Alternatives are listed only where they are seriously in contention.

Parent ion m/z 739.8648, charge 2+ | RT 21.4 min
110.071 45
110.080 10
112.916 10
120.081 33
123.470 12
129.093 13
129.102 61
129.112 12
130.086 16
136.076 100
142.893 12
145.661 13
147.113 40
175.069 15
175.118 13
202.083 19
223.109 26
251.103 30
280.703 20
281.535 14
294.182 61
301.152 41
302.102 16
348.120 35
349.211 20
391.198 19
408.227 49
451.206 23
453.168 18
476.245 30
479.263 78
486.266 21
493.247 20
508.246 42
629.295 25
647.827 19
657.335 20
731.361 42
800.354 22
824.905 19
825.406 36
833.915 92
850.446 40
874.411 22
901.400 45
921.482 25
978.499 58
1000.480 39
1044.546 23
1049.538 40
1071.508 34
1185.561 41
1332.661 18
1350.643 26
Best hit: KGDEAGAGNTVANFK
Probability: 99%
Lower-ranked matches: none
Elemental formula: C62H99N19O23 | Bonds covered: 12 of 14 | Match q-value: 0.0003 | Source protein: LD43819p (Dmel\CG1416, Q9V9Q4) | Species: Drosophila melanogaster | Precursor neutral mass: 1477.715 Da
Peak annotations:
110.071 45 n/a
110.080 10 n/a
112.916 10 n/a
120.081 33 imm(F)
123.470 12 n/a
129.093 13 n/a
129.102 61 y1-H2O
129.112 12 n/a
130.086 16 y1-NH3
136.076 100 n/a
142.893 12 n/a
145.661 13 n/a
147.113 40 y1
175.069 15 n/a
175.118 13 n/a
202.083 19 n/a
223.109 26 n/a
251.103 30 n/a
280.703 20 n/a
281.535 14 n/a
294.182 61 y2
301.152 41 b3
302.102 16 GDE internal
348.120 35 n/a
349.211 20 n/a
391.198 19 y3-NH3
408.227 49 y3
451.206 23 b10 2+
453.168 18 n/a
476.245 30 n/a
479.263 78 y4
486.266 21 n/a
493.247 20 n/a
508.246 42 n/a
629.295 25 b7
647.827 19 n/a
657.335 20 n/a
731.361 42 parent-NH3 2+
800.354 22 b9
824.905 19 n/a
825.406 36 n/a
833.915 92 n/a
850.446 40 y8
874.411 22 n/a
901.400 45 b10
921.482 25 y9
978.499 58 y10
1000.480 39 b11
1044.546 23 n/a
1049.538 40 y11
1071.508 34 b12
1185.561 41 b13
1332.661 18 n/a
1350.643 26 y14

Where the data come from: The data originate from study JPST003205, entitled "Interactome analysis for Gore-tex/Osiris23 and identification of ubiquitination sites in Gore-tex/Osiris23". The material is from Drosophila melanogaster. Sample conditions: strain: Schneider 2 (S2) cells; material: cultured cells; medium: Sf-900II serum-free medium. Proteolysis was carried out with trypsin.